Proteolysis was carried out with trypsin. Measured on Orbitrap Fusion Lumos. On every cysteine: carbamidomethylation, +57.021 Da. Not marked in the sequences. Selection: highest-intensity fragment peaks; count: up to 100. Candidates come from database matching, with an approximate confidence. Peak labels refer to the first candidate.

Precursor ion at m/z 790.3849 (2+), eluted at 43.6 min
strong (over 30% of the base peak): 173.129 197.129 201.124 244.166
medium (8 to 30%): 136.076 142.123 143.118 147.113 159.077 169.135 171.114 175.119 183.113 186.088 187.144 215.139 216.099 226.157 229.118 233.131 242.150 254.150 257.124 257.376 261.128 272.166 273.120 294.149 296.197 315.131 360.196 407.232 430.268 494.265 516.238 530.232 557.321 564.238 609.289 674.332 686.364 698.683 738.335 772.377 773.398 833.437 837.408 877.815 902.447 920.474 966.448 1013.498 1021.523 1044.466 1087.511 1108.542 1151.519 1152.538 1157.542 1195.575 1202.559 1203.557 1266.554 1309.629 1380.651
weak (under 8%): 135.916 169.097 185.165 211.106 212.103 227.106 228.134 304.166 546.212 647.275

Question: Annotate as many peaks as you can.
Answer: 147.113 = y1; 187.144 = a2; 197.129 = b2-H2O; 215.139 = b2; 294.149 = y2; 296.197 = b3-H2O; 315.131 = internal GQE; 407.232 = y3; 430.268 = y4-CH4SO; 494.265 = y4; 609.289 = y5; 674.332 = y6-CH4SO; 738.335 = y6; 837.408 = y7; 902.447 = y8-CH4SO; 966.448 = y8; 1151.519 = y10; 1202.559 = y11-CH4SO; 1203.557 = y11-CH4SO iso1; 1266.554 = y11

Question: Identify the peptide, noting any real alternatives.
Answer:
  LTVDGQEVEDSLM(ox)K, 99%

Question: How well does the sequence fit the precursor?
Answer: Using the theoretical m/z of 790.3796, one obtains an error of +6.7 ppm.